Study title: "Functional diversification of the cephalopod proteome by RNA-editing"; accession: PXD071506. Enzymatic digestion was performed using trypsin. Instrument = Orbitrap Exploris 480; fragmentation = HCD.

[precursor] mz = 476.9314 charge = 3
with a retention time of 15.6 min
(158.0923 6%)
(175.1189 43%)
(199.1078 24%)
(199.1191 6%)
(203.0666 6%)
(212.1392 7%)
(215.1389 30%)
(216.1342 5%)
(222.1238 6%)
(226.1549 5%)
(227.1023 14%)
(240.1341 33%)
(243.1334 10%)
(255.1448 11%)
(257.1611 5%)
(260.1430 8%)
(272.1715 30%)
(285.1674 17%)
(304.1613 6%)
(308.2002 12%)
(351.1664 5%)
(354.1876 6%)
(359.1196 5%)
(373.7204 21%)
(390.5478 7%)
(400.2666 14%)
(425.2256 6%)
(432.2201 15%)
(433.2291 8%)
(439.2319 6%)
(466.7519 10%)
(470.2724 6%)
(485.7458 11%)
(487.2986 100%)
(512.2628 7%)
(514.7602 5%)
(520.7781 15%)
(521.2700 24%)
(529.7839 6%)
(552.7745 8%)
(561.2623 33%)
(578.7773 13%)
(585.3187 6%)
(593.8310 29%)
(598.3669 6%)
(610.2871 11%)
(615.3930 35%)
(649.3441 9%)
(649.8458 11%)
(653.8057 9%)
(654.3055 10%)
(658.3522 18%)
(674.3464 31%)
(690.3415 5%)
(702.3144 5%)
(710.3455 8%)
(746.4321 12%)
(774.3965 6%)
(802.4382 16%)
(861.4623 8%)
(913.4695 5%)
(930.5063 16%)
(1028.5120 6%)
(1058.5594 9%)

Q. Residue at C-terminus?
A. It is arginine (R).

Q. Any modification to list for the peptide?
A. No reportable modification.

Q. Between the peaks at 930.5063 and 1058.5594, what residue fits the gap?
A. The interval measures 128.0531 and matches glutamine (Q), residue mass 128.0586.

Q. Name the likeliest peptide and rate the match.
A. LEKQQKIEQER - 99%

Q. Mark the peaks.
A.
175.1189,y1+
304.1613,y2+
432.2201,y3+
561.2623,y4+
674.3464,y5+
802.4382,y6+
930.5063,y7+
1058.5594,y8+
529.7839,y8++
593.8310,y9++
658.3522,y10++
243.1334,b2+
158.0923,y1-NH3+
913.4695,y7-NH3+
520.7781,y8-H2O++
521.2700,y8-NH3++
585.3187,y9-NH3++
649.3441,y10-H2O++
215.1389,a2+
649.8458,y10-H2O++ isotope

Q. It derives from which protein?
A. SWI/SNF-related matrix-associated actin-dependent regulator of chromatin subfamily A member 2 (SMARCA2, P51531, Homo sapiens), residues 432 to 442; number of other genes with the same peptide: 1.

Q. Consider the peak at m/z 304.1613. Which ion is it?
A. Assignment for m/z 304.1613: y2+, i.e. the last 2 residues (ER), charge 1+.